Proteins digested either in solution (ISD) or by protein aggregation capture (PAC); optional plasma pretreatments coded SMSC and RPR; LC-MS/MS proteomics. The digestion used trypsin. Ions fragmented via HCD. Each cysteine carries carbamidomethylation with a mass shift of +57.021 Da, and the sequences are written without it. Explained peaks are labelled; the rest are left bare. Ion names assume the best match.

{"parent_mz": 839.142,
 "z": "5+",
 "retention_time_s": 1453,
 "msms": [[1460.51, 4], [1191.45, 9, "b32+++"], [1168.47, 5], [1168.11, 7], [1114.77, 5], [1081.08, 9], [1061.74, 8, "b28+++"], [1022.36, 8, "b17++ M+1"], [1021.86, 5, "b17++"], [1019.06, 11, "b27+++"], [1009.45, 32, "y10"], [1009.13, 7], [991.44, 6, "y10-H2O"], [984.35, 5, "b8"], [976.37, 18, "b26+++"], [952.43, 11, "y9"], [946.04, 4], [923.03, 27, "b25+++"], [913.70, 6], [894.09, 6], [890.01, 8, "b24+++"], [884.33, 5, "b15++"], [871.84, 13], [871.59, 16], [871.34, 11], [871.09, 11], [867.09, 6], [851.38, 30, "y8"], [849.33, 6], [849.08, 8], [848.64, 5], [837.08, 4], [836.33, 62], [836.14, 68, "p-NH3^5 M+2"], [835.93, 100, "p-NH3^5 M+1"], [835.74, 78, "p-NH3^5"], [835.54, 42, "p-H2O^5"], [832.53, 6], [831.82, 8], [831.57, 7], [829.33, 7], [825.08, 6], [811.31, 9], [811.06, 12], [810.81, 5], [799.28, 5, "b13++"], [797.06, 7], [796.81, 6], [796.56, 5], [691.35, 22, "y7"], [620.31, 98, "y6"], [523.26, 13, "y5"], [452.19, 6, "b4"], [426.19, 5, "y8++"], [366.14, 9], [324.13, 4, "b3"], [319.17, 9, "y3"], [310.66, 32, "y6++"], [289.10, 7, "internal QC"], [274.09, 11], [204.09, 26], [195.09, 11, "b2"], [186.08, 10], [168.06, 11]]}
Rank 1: HGEQCQEDCGCVHGLCDNRPGSGGVCQQGTCAPGFSGR (99%)
Modifications: only the fixed ones | Theoretical neutral mass: 4190.6677 Da | Explained intensity: 67% | Cleavages seen: 18 of 37 | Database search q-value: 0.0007 | Neutral mass: 4190.674 Da